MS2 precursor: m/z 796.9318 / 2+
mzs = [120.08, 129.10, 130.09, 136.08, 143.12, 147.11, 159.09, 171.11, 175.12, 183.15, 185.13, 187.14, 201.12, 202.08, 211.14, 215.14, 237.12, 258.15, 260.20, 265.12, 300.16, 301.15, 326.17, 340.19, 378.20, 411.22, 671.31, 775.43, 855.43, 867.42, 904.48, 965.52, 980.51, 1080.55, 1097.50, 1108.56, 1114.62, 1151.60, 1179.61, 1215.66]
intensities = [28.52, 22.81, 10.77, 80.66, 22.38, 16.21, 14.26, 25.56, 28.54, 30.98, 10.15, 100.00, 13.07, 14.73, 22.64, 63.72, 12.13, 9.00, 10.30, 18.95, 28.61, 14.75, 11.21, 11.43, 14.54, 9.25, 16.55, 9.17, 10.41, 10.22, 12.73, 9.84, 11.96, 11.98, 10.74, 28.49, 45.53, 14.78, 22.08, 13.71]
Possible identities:
  TLYTPLEAMELALK - 99%
PTMs: none | Precursor error: -2.6 ppm | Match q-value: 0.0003 | Residues the ladder does not order: T1-L2, P5-L6, E7-A12
Peak identities:
  147.11 y1
  260.20 y2
  904.48 y8
  1114.62 y10
  1215.66 y11
  215.14 b2
  378.20 b3
  129.10 y1-18
  130.09 y1-17
  187.14 a2
  183.15 int PL-28
  185.13 int LA
  211.14 int PL
  237.12 int YT-28
  265.12 int YT
  340.19 int PLE
  411.22 int PLEA
  136.08 Y immonium

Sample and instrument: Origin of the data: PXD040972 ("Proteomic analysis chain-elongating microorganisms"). Experimental condition: organism: Clostridium kluyveri-dominated enrichment culture; material: cell pellet; medium: mineral medium. The sample was digested using trypsin. For these measurements the instrument was Q Exactive and fragmentation was done by HCD.